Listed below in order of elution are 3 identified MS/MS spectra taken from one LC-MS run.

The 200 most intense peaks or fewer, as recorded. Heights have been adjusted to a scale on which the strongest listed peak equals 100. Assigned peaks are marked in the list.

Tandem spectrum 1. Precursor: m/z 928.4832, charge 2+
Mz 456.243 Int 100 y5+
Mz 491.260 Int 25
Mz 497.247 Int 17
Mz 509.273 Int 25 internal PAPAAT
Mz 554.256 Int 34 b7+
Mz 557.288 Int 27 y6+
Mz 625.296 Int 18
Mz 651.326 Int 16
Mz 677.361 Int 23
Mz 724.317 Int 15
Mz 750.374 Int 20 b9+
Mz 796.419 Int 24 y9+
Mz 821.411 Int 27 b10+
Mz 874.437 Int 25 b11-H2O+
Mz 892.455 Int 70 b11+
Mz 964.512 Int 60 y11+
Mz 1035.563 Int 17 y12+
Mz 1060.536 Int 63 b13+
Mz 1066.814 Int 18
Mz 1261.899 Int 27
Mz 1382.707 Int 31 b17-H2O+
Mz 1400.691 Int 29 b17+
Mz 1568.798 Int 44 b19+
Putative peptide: GPGGDVAPVAAPAPAATPAPTA, probability 0.90
Order not shown by the fragments: G1-A7, P8-V9, P12-A13, P14-A16, P18-A19, P20-A22

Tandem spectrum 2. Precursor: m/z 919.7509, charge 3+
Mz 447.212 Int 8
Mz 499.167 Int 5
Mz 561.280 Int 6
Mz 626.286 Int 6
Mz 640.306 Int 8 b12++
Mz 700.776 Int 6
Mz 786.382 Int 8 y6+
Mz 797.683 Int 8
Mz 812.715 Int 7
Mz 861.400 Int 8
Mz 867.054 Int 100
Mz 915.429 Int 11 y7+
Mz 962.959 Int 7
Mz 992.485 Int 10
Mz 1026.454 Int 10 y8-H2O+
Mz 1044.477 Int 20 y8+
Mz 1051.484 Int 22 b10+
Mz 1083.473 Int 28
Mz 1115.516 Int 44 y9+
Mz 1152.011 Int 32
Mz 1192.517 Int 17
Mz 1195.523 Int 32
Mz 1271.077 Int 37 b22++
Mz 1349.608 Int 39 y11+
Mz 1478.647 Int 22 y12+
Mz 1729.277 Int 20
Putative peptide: SAPLSHNSQEVEESFAEEEFRHPT, probability 0.90
Order not shown by the fragments: S1-E10, V11-E12, S14-F15, E19-H22, P23-T24

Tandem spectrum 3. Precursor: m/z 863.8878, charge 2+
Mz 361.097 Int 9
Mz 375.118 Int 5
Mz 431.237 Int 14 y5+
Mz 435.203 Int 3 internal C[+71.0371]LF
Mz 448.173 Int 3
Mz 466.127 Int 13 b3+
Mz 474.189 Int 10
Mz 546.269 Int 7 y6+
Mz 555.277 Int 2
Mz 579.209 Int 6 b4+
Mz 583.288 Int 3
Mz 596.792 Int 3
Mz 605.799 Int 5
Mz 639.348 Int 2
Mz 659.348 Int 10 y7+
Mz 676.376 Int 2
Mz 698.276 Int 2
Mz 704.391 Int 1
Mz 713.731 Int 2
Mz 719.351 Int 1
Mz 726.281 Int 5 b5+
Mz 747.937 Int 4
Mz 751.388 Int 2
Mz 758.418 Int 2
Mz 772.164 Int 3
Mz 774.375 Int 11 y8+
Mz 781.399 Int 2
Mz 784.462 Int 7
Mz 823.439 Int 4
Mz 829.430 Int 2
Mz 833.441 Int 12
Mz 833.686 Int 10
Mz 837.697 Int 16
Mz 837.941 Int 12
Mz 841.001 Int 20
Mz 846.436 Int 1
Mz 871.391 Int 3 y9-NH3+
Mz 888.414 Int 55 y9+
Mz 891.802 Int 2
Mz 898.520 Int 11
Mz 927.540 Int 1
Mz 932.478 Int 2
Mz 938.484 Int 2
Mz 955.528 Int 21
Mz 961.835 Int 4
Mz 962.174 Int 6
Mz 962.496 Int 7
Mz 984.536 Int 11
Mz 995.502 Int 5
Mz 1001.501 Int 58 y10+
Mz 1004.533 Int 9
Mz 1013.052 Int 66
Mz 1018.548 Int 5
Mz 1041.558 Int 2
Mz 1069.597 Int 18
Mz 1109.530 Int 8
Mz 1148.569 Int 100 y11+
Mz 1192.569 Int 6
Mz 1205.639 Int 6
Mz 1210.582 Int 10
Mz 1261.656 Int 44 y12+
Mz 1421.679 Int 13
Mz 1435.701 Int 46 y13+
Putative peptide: MC[+57.0215]C[+71.0371]LFINDLDAGAGR, probability 0.90
Order not shown by the fragments: M1-C2, A11-R15

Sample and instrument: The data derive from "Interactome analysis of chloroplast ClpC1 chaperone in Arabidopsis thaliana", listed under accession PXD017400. This sample is of Arabidopsis thaliana origin. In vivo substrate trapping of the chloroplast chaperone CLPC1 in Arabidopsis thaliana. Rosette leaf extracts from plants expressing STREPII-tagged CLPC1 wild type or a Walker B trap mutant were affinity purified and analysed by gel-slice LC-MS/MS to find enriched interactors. Recorded for this sample: material: rosette leaf, StrepTactin affinity eluate. Proteolysis was carried out with trypsin. Instrument = Q Exactive.